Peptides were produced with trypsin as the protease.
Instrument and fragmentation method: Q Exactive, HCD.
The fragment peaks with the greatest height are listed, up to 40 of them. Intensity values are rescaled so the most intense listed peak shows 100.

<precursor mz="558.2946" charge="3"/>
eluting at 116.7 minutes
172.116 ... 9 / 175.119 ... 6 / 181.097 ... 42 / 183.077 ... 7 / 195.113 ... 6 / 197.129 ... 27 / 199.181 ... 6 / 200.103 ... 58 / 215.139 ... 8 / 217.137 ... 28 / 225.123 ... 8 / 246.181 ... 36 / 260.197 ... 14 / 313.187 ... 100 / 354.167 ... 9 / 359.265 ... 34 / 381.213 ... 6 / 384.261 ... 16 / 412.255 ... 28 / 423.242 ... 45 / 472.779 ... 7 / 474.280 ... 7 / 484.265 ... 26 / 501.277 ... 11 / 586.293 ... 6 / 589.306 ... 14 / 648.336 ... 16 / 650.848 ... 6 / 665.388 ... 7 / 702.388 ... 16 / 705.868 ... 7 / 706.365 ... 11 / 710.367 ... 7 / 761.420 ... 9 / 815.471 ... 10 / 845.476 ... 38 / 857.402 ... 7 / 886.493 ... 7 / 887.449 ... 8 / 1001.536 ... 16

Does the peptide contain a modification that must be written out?
None to report.

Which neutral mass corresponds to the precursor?
1671.862 Da, obtained as 3 × (m/z − 1.00728).

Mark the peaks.
y1 +R	175.119
y4 +NGK	474.280
y5 +D	589.306
y6 +I	702.388
y7 +L	815.471
y8 +A	886.493
y9 +D	1001.536
y9++	501.277
y12++ +EAV	650.848
y13-H2O++	705.868
y13-NH3++	706.365
a2	217.137

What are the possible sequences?
MLQEAVDALIDNGKR (high)

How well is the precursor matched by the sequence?
The theoretical value, m/z 558.2944, yields a relative error of +0.3 ppm.

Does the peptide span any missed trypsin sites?
Uncut after K14; total 1.